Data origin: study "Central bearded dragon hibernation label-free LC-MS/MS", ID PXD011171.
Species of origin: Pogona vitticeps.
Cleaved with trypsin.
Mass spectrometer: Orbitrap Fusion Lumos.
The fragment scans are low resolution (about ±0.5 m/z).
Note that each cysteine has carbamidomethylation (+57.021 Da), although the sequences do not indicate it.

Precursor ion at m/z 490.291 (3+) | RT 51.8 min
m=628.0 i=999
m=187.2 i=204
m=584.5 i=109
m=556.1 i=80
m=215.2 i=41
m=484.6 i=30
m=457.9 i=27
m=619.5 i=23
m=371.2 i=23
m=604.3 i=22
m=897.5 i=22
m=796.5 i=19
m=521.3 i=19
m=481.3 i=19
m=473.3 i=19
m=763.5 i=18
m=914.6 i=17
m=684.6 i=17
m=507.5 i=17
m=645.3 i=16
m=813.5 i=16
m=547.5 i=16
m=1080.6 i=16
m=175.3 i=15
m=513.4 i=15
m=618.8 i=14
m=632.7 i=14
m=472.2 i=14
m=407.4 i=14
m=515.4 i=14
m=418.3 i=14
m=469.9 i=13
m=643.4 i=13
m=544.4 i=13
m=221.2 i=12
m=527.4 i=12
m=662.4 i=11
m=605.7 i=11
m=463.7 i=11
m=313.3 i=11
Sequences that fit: {"TISGPVTGLVAAARR": "near certain, 99%"}
Protein match: Caskin-1 isoform X1 (CASKIN1, A0ABM5EZ74); Position in protein: 1188-1202; Species: Pogona vitticeps; Precursor neutral mass: 1467.851 Da; Residues whose order the peaks leave open: T1-I2, P5-V6, T7-R15
Labelled peaks:
m=628.0 i=999 y13^2
m=187.2 i=204 a2
m=584.5 i=109 y12^2
m=556.1 i=80 y11^2
m=215.2 i=41 b2
m=484.6 i=30 precursor-H2O^3
m=457.9 i=27 y9^2
m=619.5 i=23 ?
m=371.2 i=23 y11^3
m=604.3 i=22 ?
m=897.5 i=22 ?
m=796.5 i=19 ?
m=521.3 i=19 ?
m=481.3 i=19 ?
m=473.3 i=19 ?
m=763.5 i=18 ?
m=914.6 i=17 ?
m=684.6 i=17 ?
m=507.5 i=17 ?
m=645.3 i=16 ?
m=813.5 i=16 ?
m=547.5 i=16 ?
m=1080.6 i=16 ?
m=175.3 i=15 ?
m=513.4 i=15 ?
m=618.8 i=14 ?
m=632.7 i=14 ?
m=472.2 i=14 ?
m=407.4 i=14 ?
m=515.4 i=14 ?
m=418.3 i=14 ?
m=469.9 i=13 ?
m=643.4 i=13 ?
m=544.4 i=13 ?
m=221.2 i=12 ?
m=527.4 i=12 ?
m=662.4 i=11 ?
m=605.7 i=11 ?
m=463.7 i=11 ?
m=313.3 i=11 ?